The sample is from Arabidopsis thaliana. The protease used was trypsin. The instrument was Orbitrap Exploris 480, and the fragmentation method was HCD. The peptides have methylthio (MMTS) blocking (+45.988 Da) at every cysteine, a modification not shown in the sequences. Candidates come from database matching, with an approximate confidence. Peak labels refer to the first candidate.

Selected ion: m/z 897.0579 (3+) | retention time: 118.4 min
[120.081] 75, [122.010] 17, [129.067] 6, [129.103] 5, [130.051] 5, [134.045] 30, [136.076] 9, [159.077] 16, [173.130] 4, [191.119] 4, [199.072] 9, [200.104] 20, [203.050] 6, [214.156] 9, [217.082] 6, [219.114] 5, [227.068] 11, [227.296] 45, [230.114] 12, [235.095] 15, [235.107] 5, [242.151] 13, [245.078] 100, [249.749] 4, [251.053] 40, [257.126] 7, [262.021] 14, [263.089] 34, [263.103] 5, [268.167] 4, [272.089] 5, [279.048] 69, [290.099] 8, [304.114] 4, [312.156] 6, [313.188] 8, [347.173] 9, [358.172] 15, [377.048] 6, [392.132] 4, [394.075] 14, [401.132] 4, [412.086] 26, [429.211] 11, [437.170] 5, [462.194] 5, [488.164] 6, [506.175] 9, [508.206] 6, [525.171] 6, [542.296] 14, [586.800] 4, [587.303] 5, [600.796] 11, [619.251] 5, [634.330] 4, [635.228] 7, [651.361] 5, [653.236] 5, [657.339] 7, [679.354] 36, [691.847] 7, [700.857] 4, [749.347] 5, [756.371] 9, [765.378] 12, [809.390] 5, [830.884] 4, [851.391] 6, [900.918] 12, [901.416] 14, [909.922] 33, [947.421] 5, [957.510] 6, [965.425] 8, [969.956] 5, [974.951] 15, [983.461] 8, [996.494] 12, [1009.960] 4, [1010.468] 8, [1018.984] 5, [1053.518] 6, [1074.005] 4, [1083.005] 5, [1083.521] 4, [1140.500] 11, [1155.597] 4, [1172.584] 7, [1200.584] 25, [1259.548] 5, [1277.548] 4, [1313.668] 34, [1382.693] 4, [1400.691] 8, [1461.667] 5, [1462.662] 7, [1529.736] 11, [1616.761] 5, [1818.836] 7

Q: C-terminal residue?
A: Aspartate (D)

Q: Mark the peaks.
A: 134.045 [y1 +D], 263.089 [y2 +E], 412.086 [y3 +C], 525.171 [y4 +L], 653.236 [y5 +Q], 159.077 [b2 +TG], 230.114 [b3 +A], 358.172 [b4 +Q], 429.211 [b5 +A], 542.296 [b6 +I], 679.354 [b7 +H], 996.494 [b10 +PGY], 1053.518 [b11 +G], 1200.584 [b12 +F], 600.796 [b12^2], 1313.668 [b13 +L], 657.339 [b13^2], 1400.691 [b14 +S], 700.857 [b14^2], 1529.736 [b15 +E], 765.378 [b15^2], 1818.836 [b18 +SSD], 909.922 [b18^2], 983.461 [b19^2 +F], 1018.984 [b20^2 +A], 1083.005 [b21^2 +Q], 245.078 [y2-18], 394.075 [y3-18], 1382.693 [b14-18], 691.847 [b14-18^2], 756.371 [b15-18^2], 900.918 [b18-18^2], 901.416 [b18-17^2], 974.951 [b19-17^2], 1010.468 [b20-17^2], 1074.005 [b21-18^2], 651.361 [a7], 1172.584 [a12], 129.067 [GA internal], 191.119 [FA-28 internal], 199.072 [SE-18 internal], 200.104 [AQ internal], 214.156 [QL-28 internal], 217.082 [SE internal], 219.114 [FA internal], 235.107 [DF-28 internal], 242.151 [QL internal], 251.053 [CE-28 internal], 257.126 [GAQ internal], 263.103 [DF internal], 272.089 [SSD-18 internal], 279.048 [CE internal], 290.099 [SSD internal], 304.114 [SES internal], 313.188 [QAI internal], 347.173 [FAQ internal], 392.132 [LCE internal], 437.170 [SSDF internal], 120.081 [imm F], 136.076 [imm Y]

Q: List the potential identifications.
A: TGAQAIHPGYGFLSESSDFAQLCED
Estimated confidence: confident
Other candidates: none found

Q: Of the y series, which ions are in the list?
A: y1, y2, y3, y4 and y5.